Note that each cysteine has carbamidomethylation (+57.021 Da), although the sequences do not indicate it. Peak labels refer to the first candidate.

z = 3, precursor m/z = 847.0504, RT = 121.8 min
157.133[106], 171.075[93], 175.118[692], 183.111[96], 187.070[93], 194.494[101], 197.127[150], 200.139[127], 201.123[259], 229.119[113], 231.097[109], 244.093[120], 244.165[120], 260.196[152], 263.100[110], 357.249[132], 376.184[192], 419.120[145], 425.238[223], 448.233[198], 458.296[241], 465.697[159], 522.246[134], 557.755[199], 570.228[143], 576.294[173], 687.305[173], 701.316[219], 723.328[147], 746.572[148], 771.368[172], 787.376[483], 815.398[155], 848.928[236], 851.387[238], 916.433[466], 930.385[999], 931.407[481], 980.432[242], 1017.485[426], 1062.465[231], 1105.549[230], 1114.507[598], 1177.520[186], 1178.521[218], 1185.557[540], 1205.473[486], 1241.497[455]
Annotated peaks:
- y1, 175.12
- y3, 448.23
- y4, 576.29
- y5, 723.33
- y7, 851.39
- y8, 980.43
- y10, 1241.50
- b2, 231.10
- b6, 687.31
- b9, 930.39
- b9^2, 465.70
- b10^2, 522.25
- b11, 1114.51
- b11^2, 557.76
- b12, 1185.56
- y8-CH4SO, 916.43
- b5-H2O, 570.23
- b15-H2O^2, 771.37
- internal AD, 187.07
- internal DI-CO, 201.12
- internal DI, 229.12
- internal GAD, 244.09
Best match: ETHGYVGADIAALCTEGAM[+15.9949]QCIR (very strong, 99%)
Chemical formula: C104H167N31O37S3
Calculated monoisotopic mass: 2538.1301 Da
Error: -0.3 ppm
Neutral mass: 2538.129 Da

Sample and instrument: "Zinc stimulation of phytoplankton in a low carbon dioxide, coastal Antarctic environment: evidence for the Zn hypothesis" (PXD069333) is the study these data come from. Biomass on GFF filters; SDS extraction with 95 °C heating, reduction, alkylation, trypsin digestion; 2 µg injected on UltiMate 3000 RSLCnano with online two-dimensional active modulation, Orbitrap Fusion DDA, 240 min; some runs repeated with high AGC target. Sample conditions: organism: marine phytoplankton community (marine metagenome); material: seawater particulate biomass on GFF filter; setting: coastal Antarctic surface ocean, shipboard incubation. Proteins were proteolysed with trypsin. MS used: Orbitrap Fusion.